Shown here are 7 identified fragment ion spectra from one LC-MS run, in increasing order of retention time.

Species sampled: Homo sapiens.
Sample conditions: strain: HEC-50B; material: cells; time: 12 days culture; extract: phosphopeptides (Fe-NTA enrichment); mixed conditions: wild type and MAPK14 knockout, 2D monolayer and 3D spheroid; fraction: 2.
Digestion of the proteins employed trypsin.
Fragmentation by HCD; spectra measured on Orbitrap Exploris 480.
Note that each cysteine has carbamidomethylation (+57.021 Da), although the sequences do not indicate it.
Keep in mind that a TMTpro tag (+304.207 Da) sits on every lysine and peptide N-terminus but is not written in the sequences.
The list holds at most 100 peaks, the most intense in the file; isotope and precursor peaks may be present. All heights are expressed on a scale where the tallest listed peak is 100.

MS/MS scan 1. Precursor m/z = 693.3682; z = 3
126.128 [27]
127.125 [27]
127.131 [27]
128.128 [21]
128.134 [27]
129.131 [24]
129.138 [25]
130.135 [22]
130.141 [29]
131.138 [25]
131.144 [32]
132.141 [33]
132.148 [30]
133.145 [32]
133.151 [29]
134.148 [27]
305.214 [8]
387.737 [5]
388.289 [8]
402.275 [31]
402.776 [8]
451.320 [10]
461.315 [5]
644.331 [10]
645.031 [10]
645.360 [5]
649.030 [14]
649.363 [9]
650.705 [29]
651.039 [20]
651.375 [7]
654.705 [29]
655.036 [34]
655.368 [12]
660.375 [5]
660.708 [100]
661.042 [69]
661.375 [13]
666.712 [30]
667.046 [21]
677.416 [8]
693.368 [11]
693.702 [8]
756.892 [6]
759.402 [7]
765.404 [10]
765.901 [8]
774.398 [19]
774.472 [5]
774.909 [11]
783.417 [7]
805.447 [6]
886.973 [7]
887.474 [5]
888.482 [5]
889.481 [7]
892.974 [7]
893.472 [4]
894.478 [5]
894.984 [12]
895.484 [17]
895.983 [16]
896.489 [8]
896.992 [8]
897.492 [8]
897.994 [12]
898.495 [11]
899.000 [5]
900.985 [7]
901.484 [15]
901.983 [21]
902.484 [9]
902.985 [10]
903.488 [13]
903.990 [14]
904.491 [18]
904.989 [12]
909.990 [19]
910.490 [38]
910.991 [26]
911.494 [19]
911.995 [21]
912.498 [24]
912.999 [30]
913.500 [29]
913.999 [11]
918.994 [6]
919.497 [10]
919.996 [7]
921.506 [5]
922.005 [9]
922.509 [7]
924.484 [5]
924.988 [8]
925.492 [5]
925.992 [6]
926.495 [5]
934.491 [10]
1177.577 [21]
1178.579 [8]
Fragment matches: y1 +K = 451.32 | y4++ +PVR = 402.28 | b1 +R = 461.32 | b4 +NTE = 805.45 | b5 +E = 934.49 | b8-H3PO4 = 1177.58 | b11-H3PO4++ = 765.40 | p-H3PO4+++ = 660.71 | p+++ = 693.37 | cleaved tag = 305.21 | tag reporter = 126.13 | tag reporter = 127.13 | tag reporter = 127.13 | tag reporter = 128.13 | tag reporter = 128.13 | tag reporter = 129.13 | tag reporter = 129.14 | tag reporter = 130.14 | tag reporter = 130.14 | tag reporter = 131.14 | tag reporter = 131.14 | tag reporter = 132.14 | tag reporter = 132.15 | tag reporter = 133.15 | tag reporter = 133.15 | tag reporter = 134.15 | y4++ isotope = 402.78 | p-H3PO4+++ isotope = 661.04 | p-H3PO4+++ 2nd isotope = 661.38 | p+++ isotope = 693.70 | b11-H3PO4++ isotope = 765.90 | b8-H3PO4 isotope = 1178.58
Leading candidate: RNTEESSS[Phospho]PVRK
Confidence: 0.98
Runners-up: none found

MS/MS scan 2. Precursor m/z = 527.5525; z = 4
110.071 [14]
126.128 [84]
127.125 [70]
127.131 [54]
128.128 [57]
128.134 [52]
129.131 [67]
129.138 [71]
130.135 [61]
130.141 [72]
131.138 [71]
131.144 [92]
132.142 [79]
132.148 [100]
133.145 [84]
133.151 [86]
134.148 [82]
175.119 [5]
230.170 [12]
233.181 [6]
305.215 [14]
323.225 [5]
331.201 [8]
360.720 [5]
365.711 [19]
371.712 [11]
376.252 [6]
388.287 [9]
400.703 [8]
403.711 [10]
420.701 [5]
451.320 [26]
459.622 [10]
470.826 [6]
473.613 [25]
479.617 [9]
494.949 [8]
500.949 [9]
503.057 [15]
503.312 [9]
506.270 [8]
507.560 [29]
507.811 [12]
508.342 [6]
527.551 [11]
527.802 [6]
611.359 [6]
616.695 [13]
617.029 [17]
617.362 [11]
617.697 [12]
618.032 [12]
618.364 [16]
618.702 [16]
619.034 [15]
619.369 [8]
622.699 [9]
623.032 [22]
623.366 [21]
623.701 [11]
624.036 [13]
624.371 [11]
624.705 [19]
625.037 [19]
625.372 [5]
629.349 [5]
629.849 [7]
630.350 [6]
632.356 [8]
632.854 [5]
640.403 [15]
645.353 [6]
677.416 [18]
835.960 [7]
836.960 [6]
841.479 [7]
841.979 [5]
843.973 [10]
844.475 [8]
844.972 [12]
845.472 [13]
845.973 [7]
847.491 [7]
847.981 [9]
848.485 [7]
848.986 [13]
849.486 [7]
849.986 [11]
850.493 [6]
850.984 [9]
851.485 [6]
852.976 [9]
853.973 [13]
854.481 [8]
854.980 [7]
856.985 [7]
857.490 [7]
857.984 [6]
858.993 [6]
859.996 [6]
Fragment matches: y1 +K = 451.32 | y3++ +GK = 470.83 | y6++ +PNQ = 640.40 | b1 +A = 376.25 | b3++ +ER = 331.20 | b4-H3PO4++ = 365.71 | p-H3PO4++++ = 503.06 | p++++ = 527.55 | cleaved tag = 305.22 | tag reporter = 126.13 | tag reporter = 127.13 | tag reporter = 127.13 | tag reporter = 128.13 | tag reporter = 128.13 | tag reporter = 129.13 | tag reporter = 129.14 | tag reporter = 130.14 | tag reporter = 130.14 | tag reporter = 131.14 | tag reporter = 131.14 | tag reporter = 132.14 | tag reporter = 132.15 | tag reporter = 133.15 | tag reporter = 133.15 | tag reporter = 134.15 | p-H3PO4++++ isotope = 503.31 | p++++ isotope = 527.80
Leading candidate: AERS[Phospho]PNQGKK
Confidence: 0.99
Runners-up: none found

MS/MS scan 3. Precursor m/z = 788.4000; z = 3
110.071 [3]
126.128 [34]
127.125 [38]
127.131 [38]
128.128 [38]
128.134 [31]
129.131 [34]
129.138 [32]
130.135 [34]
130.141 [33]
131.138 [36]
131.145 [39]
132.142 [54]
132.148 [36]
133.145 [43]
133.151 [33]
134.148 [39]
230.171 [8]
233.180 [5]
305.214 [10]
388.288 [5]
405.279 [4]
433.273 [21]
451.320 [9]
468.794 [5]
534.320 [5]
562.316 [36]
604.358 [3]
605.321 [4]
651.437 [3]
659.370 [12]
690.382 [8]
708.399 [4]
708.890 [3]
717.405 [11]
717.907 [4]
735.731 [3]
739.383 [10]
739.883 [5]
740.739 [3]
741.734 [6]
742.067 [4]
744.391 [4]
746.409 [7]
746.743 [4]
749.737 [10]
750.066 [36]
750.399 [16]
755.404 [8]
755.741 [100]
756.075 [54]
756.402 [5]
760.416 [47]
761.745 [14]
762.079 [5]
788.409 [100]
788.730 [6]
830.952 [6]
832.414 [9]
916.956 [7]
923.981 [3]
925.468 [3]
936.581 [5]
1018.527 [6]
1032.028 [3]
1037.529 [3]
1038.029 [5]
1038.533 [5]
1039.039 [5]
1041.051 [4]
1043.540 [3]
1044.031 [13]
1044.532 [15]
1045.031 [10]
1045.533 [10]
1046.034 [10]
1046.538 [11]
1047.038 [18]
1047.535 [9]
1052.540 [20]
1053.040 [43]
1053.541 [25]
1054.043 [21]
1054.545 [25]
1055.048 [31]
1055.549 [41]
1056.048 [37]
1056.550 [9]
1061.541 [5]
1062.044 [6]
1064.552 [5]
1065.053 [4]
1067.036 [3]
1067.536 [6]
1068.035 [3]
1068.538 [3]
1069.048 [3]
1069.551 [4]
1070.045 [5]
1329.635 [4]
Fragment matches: y1 +K = 451.32 | y3 +SL = 651.44 | y5 +RE = 936.58 | y5++ = 468.79 | y7++ +RD = 604.36 | y9++ +PE = 717.41 | b3 +NGE = 605.32 | y9-H2O++ = 708.40 | y9-NH3++ = 708.89 | y12-H3PO4++ = 830.95 | y14-H3PO4++ = 923.98 | b6-H3PO4 = 832.41 | b10-H3PO4 = 1329.64 | p-H3PO4+++ = 755.74 | cleaved tag = 305.21 | tag reporter = 126.13 | tag reporter = 127.13 | tag reporter = 127.13 | tag reporter = 128.13 | tag reporter = 128.13 | tag reporter = 129.13 | tag reporter = 129.14 | tag reporter = 130.14 | tag reporter = 130.14 | tag reporter = 131.14 | tag reporter = 131.15 | tag reporter = 132.14 | tag reporter = 132.15 | tag reporter = 133.15 | tag reporter = 133.15 | tag reporter = 134.15 | y9++ isotope = 717.91 | p-H3PO4+++ isotope = 756.08 | p-H3PO4+++ 2nd isotope = 756.40
Leading candidate: NGESAS[Phospho]PERDRESLK
Confidence: 0.99
Runners-up: none found

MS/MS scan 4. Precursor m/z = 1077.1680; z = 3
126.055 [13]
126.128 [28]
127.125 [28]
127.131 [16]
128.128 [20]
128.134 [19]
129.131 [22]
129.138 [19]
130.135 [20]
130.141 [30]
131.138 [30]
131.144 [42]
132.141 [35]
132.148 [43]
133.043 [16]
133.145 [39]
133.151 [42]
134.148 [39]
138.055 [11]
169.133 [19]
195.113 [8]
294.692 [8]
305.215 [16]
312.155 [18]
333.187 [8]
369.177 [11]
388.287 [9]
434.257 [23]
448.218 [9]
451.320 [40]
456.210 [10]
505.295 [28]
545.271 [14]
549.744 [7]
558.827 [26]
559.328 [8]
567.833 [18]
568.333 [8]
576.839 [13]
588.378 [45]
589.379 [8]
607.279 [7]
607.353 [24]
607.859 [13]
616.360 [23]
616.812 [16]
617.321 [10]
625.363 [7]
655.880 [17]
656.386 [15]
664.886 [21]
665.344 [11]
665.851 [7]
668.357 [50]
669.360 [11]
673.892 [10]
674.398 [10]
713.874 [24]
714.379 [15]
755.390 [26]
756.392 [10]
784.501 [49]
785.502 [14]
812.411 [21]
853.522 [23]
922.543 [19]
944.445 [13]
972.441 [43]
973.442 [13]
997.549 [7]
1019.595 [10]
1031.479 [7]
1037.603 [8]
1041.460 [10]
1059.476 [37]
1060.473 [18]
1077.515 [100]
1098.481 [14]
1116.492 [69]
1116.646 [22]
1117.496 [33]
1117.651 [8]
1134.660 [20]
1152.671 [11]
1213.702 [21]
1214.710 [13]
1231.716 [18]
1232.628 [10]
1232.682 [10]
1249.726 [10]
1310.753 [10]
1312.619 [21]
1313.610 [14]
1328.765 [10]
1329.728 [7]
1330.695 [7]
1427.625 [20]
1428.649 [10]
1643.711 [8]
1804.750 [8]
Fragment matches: y1 +K = 451.32 | y2 +H = 588.38 | y2++ = 294.69 | y4 +PV = 784.50 | y8 = 1232.63 | y9++ +P = 665.34 | y10++ +P = 713.87 | b1 +E = 434.26 | b2 +A = 505.30 | b3 +Y = 668.36 | b4 +S = 755.39 | b5 +G = 812.41 | b6 +C = 972.44 | b7 +S = 1059.48 | b8 +G = 1116.49 | b10 +PV = 1312.62 | b13 +DSE = 1643.71 | y5-H3PO4 = 853.52 | y7-H3PO4 = 1037.60 | y8-H3PO4 = 1134.66 | y8-H3PO4++ = 567.83 | y9-H3PO4 = 1231.72 | y9-H3PO4++ = 616.36 | y10-H3PO4 = 1328.77 | y10-H3PO4++ = 664.89 | b7-H2O = 1041.46 | b8-H2O = 1098.48 | a6 = 944.45 | a7 = 1031.48 | internal PP = 195.11 | internal PVD = 312.16 | internal GPVD = 369.18 | Imm-C(cam) = 133.04 | cleaved tag = 305.22 | tag reporter = 126.13 | tag reporter = 127.13 | tag reporter = 127.13 | tag reporter = 128.13 | tag reporter = 128.13 | tag reporter = 129.13 | tag reporter = 129.14 | tag reporter = 130.14 | tag reporter = 130.14 | tag reporter = 131.14 | tag reporter = 131.14 | tag reporter = 132.14 | tag reporter = 132.15 | tag reporter = 133.15 | tag reporter = 133.15 | tag reporter = 134.15 | y8-H3PO4++ isotope = 568.33 | y2 isotope = 589.38 | y9++ isotope = 665.85 | b3 isotope = 669.36 | y10++ isotope = 714.38 | b4 isotope = 756.39 | y4 isotope = 785.50 | b6 isotope = 973.44 | b7 isotope = 1060.47 | b8 isotope = 1117.50
Leading candidate: EAYSGCSGPVDSECPPPPSS[Phospho]PVHK
Confidence: 0.99
Runners-up: none found

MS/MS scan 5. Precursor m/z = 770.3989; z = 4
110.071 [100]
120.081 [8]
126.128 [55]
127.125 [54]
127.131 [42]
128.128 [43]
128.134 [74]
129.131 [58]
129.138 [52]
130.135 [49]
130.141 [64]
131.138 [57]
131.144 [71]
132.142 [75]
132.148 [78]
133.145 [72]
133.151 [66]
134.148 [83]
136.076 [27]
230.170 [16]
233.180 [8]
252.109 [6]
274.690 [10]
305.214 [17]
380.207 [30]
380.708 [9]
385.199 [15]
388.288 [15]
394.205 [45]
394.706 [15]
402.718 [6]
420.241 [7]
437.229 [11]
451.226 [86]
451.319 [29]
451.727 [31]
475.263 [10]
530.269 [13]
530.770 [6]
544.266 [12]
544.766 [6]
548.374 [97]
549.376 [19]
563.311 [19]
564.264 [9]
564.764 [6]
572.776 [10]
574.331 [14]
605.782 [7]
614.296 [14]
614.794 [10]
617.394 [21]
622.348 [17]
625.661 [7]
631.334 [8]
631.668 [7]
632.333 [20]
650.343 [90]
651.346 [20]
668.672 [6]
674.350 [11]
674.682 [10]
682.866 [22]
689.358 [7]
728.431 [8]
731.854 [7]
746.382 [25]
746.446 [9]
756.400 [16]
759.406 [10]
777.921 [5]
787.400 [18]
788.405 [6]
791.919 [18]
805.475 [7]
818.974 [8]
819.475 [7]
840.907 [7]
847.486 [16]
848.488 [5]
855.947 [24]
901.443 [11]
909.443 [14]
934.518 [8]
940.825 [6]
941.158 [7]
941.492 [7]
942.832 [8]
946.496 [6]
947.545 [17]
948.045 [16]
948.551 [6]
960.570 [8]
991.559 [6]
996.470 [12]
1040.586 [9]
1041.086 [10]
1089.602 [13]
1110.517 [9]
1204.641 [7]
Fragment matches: y1 +K = 451.32 | y2 +P = 548.37 | y2++ = 274.69 | b4 = 563.31 | b5 +S = 650.34 | b6 +H = 787.40 | b6++ = 394.21 | b7 +N = 901.44 | b7++ = 451.23 | b8++ +W = 544.27 | b9++ +G = 572.78 | b13++ = 946.50 | b13+++ = 631.33 | b14+++ +E = 674.35 | y3-H3PO4 = 617.39 | y5-H3PO4 = 847.49 | y6-H3PO4 = 960.57 | y7-H3PO4 = 1089.60 | y8-H3PO4 = 1204.64 | y9-H3PO4++ = 818.97 | y12-H3PO4++ = 947.55 | y13-H3PO4++ = 1040.59 | b5-H2O = 632.33 | b6-H2O++ = 385.20 | b9-NH3++ = 564.26 | b10-H2O++ = 614.30 | a5 = 622.35 | a6 = 759.41 | internal HN = 252.11 | Imm-H = 110.07 | cleaved tag = 305.21 | tag reporter = 126.13 | tag reporter = 127.13 | tag reporter = 127.13 | tag reporter = 128.13 | tag reporter = 128.13 | tag reporter = 129.13 | tag reporter = 129.14 | tag reporter = 130.14 | tag reporter = 130.14 | tag reporter = 131.14 | tag reporter = 131.14 | tag reporter = 132.14 | tag reporter = 132.15 | tag reporter = 133.15 | tag reporter = 133.15 | tag reporter = 134.15 | b6++ isotope = 394.71 | b7++ isotope = 451.73 | b8++ isotope = 544.77 | y2 isotope = 549.38 | b9-NH3++ isotope = 564.76 | b10-H2O++ isotope = 614.79 | b13+++ isotope = 631.67 | b5 isotope = 651.35 | b14+++ isotope = 674.68 | b6 isotope = 788.41 | y9-H3PO4++ isotope = 819.48 | y5-H3PO4 isotope = 848.49 | y12-H3PO4++ isotope = 948.05 | y12-H3PO4++ 2nd isotope = 948.55 | y13-H3PO4++ isotope = 1041.09
Leading candidate: GGSGSHNWGTVKDELTES[Phospho]PK
Confidence: 0.95
Runners-up: none found

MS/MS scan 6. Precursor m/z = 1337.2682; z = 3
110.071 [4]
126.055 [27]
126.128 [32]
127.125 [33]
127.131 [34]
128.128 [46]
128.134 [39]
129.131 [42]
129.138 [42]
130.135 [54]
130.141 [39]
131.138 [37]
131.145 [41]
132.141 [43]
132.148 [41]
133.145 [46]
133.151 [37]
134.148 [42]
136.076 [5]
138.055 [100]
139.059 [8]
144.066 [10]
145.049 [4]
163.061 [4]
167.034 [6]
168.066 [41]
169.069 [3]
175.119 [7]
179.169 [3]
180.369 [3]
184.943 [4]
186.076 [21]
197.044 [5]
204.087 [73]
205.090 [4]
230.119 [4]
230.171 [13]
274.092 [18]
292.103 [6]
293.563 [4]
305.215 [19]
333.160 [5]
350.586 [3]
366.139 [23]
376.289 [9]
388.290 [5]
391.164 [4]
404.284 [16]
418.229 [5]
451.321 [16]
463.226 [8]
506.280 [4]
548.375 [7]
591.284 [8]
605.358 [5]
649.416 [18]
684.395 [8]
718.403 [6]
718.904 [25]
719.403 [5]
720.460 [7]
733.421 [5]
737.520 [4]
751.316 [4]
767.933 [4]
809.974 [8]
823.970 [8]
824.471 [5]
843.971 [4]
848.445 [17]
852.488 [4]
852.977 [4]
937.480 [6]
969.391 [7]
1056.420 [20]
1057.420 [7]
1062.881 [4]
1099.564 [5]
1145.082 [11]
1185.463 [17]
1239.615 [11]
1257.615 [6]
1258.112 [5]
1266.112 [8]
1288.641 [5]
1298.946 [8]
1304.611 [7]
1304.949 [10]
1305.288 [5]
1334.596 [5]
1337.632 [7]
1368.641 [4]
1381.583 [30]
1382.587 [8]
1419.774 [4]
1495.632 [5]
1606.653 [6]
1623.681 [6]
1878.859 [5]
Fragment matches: y1 +R = 175.12 | y4 +SNS = 463.23 | y5 +Q = 591.28 | y6 +C = 751.32 | y8 +SM = 969.39 | y9 +S = 1056.42 | y10 +E = 1185.46 | y12 +PV = 1381.58 | y13 +N = 1495.63 | y14 +Q = 1623.68 | b1 +V = 404.28 | b3 +SN = 605.36 | b4 +Q = 733.42 | b5 +D = 848.45 | b7++ +SK = 684.40 | y14-NH3 = 1606.65 | b8-H3PO4++ = 718.90 | b10-H3PO4++ = 823.97 | b11-H3PO4++ = 852.49 | b15-H3PO4++ = 1145.08 | a1 = 376.29 | p-H3PO4+++ = 1304.61 | Imm-Y = 136.08 | cleaved tag = 305.22 | tag reporter = 126.13 | tag reporter = 127.13 | tag reporter = 127.13 | tag reporter = 128.13 | tag reporter = 128.13 | tag reporter = 129.13 | tag reporter = 129.14 | tag reporter = 130.14 | tag reporter = 130.14 | tag reporter = 131.14 | tag reporter = 131.15 | tag reporter = 132.14 | tag reporter = 132.15 | tag reporter = 133.15 | tag reporter = 133.15 | tag reporter = 134.15 | b8-H3PO4++ isotope = 719.40 | b10-H3PO4++ isotope = 824.47 | y9 isotope = 1057.42 | p-H3PO4+++ isotope = 1304.95 | p-H3PO4+++ 2nd isotope = 1305.29 | y12 isotope = 1382.59
Leading candidate: VSNQDSKS[Phospho]PLGFYCDQNPVESSMCQSNSR
Confidence: 0.95
Runners-up: none found

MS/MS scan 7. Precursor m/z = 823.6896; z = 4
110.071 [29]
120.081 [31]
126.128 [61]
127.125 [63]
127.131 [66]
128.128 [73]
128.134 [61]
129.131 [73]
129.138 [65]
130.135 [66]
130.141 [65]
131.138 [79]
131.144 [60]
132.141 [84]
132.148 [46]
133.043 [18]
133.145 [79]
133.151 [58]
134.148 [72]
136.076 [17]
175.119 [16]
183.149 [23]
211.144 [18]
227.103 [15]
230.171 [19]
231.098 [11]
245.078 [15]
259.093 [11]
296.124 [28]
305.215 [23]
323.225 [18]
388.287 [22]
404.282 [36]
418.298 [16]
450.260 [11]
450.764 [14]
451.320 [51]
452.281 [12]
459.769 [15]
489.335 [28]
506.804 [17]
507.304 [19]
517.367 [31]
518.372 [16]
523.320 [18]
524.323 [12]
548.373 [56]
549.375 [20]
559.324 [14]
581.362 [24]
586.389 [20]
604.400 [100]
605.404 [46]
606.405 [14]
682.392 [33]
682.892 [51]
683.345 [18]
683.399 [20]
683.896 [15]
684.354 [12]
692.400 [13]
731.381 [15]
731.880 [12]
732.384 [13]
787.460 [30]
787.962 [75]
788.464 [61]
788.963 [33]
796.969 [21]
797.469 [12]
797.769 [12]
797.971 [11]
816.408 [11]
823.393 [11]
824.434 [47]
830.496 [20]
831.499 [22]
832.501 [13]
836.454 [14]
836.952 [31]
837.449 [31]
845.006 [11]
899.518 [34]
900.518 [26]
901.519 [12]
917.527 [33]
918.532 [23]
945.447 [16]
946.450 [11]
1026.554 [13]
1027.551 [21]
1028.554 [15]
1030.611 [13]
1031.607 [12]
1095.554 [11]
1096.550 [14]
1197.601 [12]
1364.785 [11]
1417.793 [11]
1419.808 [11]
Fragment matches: y1 +K = 451.32 | y2 +P = 548.37 | y9++ = 731.38 | y11++ +PI = 836.45 | b1 +V = 404.28 | b2 +L = 517.37 | b3 +S = 604.40 | b5 +PE = 830.50 | b6 +S = 917.53 | b7 +L = 1030.61 | y9-H3PO4++ = 682.39 | y11-H3PO4++ = 787.46 | b3-H2O = 586.39 | b6-H2O = 899.52 | Imm-H = 110.07 | Imm-C(cam) = 133.04 | cleaved tag = 305.22 | tag reporter = 126.13 | tag reporter = 127.13 | tag reporter = 127.13 | tag reporter = 128.13 | tag reporter = 128.13 | tag reporter = 129.13 | tag reporter = 129.14 | tag reporter = 130.14 | tag reporter = 130.14 | tag reporter = 131.14 | tag reporter = 131.14 | tag reporter = 132.14 | tag reporter = 132.15 | tag reporter = 133.15 | tag reporter = 133.15 | tag reporter = 134.15 | b2 isotope = 518.37 | y2 isotope = 549.38 | b3 isotope = 605.40 | b3 2nd isotope = 606.41 | y9-H3PO4++ isotope = 682.89 | y9-H3PO4++ 2nd isotope = 683.40 | y9-H3PO4++ 3rd isotope = 683.90 | y9++ isotope = 731.88 | y9++ 2nd isotope = 732.38 | b6-H2O isotope = 900.52 | b6-H2O 2nd isotope = 901.52 | b6 isotope = 918.53 | b7 isotope = 1031.61
Leading candidate: VLSPESLSCTEIPIPLNERHS[Phospho]PK
Confidence: 0.99
Runners-up: none found